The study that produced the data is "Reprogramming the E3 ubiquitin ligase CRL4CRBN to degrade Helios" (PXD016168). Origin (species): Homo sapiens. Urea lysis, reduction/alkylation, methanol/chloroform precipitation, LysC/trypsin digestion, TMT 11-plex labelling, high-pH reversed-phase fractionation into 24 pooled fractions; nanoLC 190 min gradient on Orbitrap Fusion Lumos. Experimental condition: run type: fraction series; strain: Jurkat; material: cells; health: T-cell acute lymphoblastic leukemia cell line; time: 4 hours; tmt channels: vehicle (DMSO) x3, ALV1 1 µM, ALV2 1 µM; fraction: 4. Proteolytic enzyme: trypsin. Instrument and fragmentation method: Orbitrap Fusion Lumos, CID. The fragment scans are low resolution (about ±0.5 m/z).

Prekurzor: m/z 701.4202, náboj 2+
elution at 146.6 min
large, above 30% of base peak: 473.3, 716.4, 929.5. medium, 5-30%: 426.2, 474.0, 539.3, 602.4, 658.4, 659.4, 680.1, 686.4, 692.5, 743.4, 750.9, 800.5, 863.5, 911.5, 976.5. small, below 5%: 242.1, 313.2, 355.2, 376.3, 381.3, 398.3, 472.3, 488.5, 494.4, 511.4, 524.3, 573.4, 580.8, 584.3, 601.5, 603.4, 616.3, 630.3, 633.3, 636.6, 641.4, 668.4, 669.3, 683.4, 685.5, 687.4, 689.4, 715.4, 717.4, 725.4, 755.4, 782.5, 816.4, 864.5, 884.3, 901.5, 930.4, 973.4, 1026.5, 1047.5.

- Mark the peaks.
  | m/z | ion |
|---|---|
| 376.3 | y(1) +K[TMT6plex] |
| 473.3 | y(2) +P |
| 602.4 | y(3) +E |
| 659.4 | y(4) +G |
| 716.4 | y(5) +G |
| 863.5 | y(6) +F |
| 976.5 | y(7) +L |
| 1047.5 | y(8) +A |
| 580.8 | y(9)++ +L |
| 426.2 | b(5) |
| 539.3 | b(6) +L |
| 686.4 | b(7) +F |
| 743.4 | b(8) +G |
| 800.5 | b(9) +G |
| 929.5 | b(10) +E |
| 1026.5 | b(11) +P |
| 641.4 | y(4)-H2O |
| 668.4 | b(7)-H2O |
| 782.5 | b(9)-H2O |
| 911.5 | b(10)-H2O |
| 398.3 | a(5) |
| 511.4 | a(6) |
| 658.4 | a(7) |
| 715.4 | a(8) |
| 901.5 | a(10) |
| 692.5 | precursor-H2O++ |
| 603.4 | y(3) isotope |
| 669.3 | b(7)-H2O isotope |
| 687.4 | b(7) isotope |
| 717.4 | y(5) isotope |
| 864.5 | y(6) isotope |
| 930.4 | b(10) isotope |

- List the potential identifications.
  GLALALFGGEPK[TMT6plex]
Conf.: confident
Alternative assignments: none found

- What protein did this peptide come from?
  DNA replication licensing factor MCM2 (MCM2, P49736), residues 494 to 505.

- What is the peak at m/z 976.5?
  The peak at m/z 976.5 comes from y(7), that is, the last 7 residues (LFGGEPK), charge 1+.